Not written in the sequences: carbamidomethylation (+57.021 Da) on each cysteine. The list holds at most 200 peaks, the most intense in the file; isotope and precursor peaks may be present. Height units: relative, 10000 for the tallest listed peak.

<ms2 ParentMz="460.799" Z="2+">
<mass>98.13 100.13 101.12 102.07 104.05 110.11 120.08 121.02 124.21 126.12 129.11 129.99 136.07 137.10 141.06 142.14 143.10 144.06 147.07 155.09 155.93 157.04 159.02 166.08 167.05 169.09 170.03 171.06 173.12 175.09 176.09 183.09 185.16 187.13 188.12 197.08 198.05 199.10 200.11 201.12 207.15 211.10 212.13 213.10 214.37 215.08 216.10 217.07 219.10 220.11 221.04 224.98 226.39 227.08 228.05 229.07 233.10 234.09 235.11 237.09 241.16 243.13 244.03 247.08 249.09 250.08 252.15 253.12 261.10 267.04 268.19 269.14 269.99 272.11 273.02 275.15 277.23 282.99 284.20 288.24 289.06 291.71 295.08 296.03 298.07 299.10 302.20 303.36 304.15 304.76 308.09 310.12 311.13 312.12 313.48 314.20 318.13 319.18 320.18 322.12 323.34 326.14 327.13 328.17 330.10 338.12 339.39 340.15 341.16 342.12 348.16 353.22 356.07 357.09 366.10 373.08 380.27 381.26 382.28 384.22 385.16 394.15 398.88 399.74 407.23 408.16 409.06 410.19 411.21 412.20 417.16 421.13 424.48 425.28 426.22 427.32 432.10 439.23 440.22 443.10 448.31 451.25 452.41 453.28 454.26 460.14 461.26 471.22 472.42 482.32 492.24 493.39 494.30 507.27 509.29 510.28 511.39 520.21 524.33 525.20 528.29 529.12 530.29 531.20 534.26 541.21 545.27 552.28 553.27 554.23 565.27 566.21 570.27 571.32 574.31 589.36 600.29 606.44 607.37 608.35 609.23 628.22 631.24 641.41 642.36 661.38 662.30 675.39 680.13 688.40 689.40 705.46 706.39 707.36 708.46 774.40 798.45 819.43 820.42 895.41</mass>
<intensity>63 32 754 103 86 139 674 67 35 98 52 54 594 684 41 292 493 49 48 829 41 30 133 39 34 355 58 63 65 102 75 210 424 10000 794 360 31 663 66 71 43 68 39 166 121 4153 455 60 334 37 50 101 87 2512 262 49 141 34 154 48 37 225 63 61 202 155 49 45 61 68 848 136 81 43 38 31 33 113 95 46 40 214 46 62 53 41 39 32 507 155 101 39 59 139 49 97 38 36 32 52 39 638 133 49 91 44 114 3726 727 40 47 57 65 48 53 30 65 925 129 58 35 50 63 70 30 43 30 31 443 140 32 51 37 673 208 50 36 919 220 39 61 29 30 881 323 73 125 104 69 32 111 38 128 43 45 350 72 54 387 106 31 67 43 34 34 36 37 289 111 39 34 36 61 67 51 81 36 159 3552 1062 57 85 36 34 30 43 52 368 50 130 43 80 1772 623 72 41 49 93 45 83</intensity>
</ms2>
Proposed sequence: TLVPELIK[Label:13C(6)15N(2)] - 0.99
Chemical formula: C37[13C]6H77N7[15N]2O12
Monoisotopic mass: 919.5834 Da
Protein's organism: Homo sapiens
Precursor neutral mass: 919.583 Da
Residues whose order the peaks leave open: T1-L2
Fragment assignments: 155.09: y1 | 268.19: y2 | 381.26: y3 | 510.28: y4 | 607.37: y5 | 304.15: y5 2+ | 706.39: y6 | 215.08: b2 | 411.21: b4 | 137.10: y1-H2O | 197.08: b2-H2O | 187.13: a2 | 382.28: y3 iso1 | 412.20: b4 iso1 | 511.39: y4 iso1 | 608.35: y5 iso1 | 707.36: y6 iso1

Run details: Sample species: Homo sapiens. What were the spectra measured on? Orbitrap Fusion. MS2 resolution: low (0.5 m/z tolerance).